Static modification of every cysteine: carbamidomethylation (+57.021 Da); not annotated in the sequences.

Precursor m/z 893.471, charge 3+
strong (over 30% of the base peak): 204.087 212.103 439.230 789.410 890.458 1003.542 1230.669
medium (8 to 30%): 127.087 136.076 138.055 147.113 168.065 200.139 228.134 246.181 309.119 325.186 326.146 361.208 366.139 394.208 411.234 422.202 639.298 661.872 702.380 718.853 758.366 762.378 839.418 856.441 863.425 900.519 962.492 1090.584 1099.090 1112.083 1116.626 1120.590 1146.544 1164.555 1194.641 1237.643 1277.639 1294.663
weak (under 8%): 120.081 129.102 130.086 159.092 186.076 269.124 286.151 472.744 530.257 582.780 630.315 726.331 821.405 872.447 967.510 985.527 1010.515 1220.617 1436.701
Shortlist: {"NPNLPPETVDSLK[Carbamyl]NILTSNNIDVK": 0.90}
Formula: C115H192N32O41
Theoretical neutral mass: 2677.3923 Da
Share of listed intensity explained: 64%
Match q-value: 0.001
From protein: Apolipoprotein D (APOD, P05090)
Protein positions: 152-175
Stretches of unproven order: N1-P2, P5-E7, D10-S11, N19-I21
Labelled peaks: y1-H2O = 129.102 | y1-NH3 = 130.086 | y1 = 147.113 | internal NL-CO = 200.139 | b2 = 212.103 | internal NL = 228.134 | y2 = 246.181 | internal K[Carbamyl]N = 286.151 | b3-NH3 = 309.119 | internal PNL = 325.186 | b3 = 326.146 | y3 = 361.208 | a4 = 411.234 | b4-NH3 = 422.202 | b4 = 439.230 | internal PPETVD = 639.298 | y6 = 702.380 | b7 = 762.378 | y7 = 789.410 | b8 = 863.425 | y8-H2O = 872.447 | y8 = 890.458 | b9 = 962.492 | y9-H2O = 985.527 | y9 = 1003.542 | y20-NH3 2+ = 1112.083 | y10 = 1116.626 | y20 2+ = 1120.590 | b11-H2O = 1146.544 | b11 = 1164.555 | y11 = 1230.669 | b12 = 1277.639

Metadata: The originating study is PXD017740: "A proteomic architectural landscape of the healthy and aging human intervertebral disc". Taxonomy: Homo sapiens. The digesting enzyme was trypsin. The instrument was Orbitrap Fusion Lumos, and the fragmentation method was HCD.